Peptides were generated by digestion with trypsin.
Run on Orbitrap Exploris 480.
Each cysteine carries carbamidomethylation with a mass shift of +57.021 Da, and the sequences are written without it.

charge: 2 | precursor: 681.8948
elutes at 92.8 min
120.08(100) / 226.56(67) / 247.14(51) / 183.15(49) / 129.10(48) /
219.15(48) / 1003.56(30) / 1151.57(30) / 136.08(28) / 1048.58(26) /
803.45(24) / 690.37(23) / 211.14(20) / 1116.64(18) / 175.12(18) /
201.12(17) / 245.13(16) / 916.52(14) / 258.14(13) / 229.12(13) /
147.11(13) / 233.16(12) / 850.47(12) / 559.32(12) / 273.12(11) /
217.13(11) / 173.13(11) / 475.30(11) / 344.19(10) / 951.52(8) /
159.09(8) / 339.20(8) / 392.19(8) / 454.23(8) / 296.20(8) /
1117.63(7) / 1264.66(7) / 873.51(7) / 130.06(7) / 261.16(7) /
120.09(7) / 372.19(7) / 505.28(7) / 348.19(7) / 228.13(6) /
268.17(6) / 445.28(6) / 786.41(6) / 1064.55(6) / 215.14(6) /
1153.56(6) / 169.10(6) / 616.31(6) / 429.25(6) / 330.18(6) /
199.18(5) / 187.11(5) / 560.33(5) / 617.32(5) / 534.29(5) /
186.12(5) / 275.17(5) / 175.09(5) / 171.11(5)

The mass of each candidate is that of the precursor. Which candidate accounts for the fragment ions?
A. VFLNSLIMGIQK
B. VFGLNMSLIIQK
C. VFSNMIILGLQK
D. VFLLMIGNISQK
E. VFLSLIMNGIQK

E fits best. Ion types: b and y; matched: 6 for A, 4 for B, 5 for C, 5 for D and 10 for E.

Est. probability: 99%
Peak assignments:
  120.08 immonium F
  129.10 y1-H2O+
  147.11 y1+
  219.15 a2+
  247.14 b2+
  258.14 y2-NH3+
  275.17 y2+
  330.18 FLS-H2O internal
  348.19 FLS internal
  429.25 b4-H2O+
  445.28 y4+
  559.32 y5+
  690.37 y6+
  786.41 y7-NH3+
  803.45 y7+
  916.52 y8+
  1003.56 y9+
  1116.64 y10+